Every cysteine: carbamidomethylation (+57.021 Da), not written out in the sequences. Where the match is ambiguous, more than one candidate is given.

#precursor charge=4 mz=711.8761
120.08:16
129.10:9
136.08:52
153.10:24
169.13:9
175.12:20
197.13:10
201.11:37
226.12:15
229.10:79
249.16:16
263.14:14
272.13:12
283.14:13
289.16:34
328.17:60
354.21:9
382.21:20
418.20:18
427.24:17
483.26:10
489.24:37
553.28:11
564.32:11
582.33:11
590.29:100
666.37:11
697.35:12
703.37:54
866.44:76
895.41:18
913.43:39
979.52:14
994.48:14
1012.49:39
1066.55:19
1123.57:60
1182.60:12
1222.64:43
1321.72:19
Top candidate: GPQVTVDSEVVALPMVVGSIYITAENR
Reliability: 99%
Mass error: +0.5 ppm
Explained intensity: 90%
Order taken from the database: G1-Q3, S8-E9, V11-A12, L13-M15
Peak assignments:
120.08:16 "?"
129.10:9 "?"
136.08:52 "immonium Y"
153.10:24 "?"
169.13:9 "?"
175.12:20 "y1"
197.13:10 "?"
201.11:37 "internal-PM-CO"
226.12:15 "internal-PQ"
229.10:79 "internal-PM"
249.16:16 "?"
263.14:14 "?"
272.13:12 "y2-NH3"
283.14:13 "b3"
289.16:34 "y2"
328.17:60 "internal-PMV"
354.21:9 "a4"
382.21:20 "b4"
418.20:18 "y3"
427.24:17 "internal-PMVV"
483.26:10 "b5"
489.24:37 "y4"
553.28:11 "y10-H2O++"
564.32:11 "b6-H2O"
582.33:11 "b6"
590.29:100 "y5"
666.37:11 "?"
697.35:12 "b7"
703.37:54 "y6"
866.44:76 "y7"
895.41:18 "b9-H2O"
913.43:39 "b9"
979.52:14 "y8"
994.48:14 "b10-H2O"
1012.49:39 "b10"
1066.55:19 "y9"
1123.57:60 "y10"
1182.60:12 "b12"
1222.64:43 "y11"
1321.72:19 "y12"

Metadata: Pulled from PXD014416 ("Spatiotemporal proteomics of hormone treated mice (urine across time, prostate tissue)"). Sampled organism(s): Mus musculus. Sample conditions: material: prostate; treatment: untreated; time: 8 weeks. The proteins were cleaved with trypsin. Peptides were fragmented with HCD and the spectra were recorded on Q Exactive.